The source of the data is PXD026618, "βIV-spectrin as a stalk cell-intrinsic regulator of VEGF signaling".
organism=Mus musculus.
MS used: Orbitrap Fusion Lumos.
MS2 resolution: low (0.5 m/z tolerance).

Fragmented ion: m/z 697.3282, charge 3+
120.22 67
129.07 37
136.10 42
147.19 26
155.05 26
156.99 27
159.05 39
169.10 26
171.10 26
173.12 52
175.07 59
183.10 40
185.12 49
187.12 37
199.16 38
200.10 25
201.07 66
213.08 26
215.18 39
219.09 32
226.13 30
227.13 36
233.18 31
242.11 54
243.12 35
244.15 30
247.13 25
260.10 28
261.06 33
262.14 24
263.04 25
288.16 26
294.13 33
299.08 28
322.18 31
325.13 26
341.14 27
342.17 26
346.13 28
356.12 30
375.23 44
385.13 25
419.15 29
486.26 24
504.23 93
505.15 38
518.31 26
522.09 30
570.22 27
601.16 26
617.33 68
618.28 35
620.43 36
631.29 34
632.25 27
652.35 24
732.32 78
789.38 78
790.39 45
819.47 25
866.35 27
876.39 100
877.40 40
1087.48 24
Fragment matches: 876.39 y8; 504.23 y4; 789.38 y7; 732.32 y6; 617.33 y5; 120.22 immonium F; 175.07 y1; 790.39 y7 isotope; 375.23 y3; 877.40 y8 isotope; 215.18 b2; 505.15 y4 isotope; 187.12 a2; 618.28 y5 isotope; 156.99 y1-H2O; 866.35 b7; 288.16 y2; 486.26 y4-H2O
Top hit: LTFIDM(ox)EGSGFSGDIESLR
ID confidence: confident
Modified residues: oxidation on M6
Calculated mass: 2088.9674 Da
Cleavages seen: 10 of 18
Taxon: Mus musculus
Neutral mass: 2088.963 Da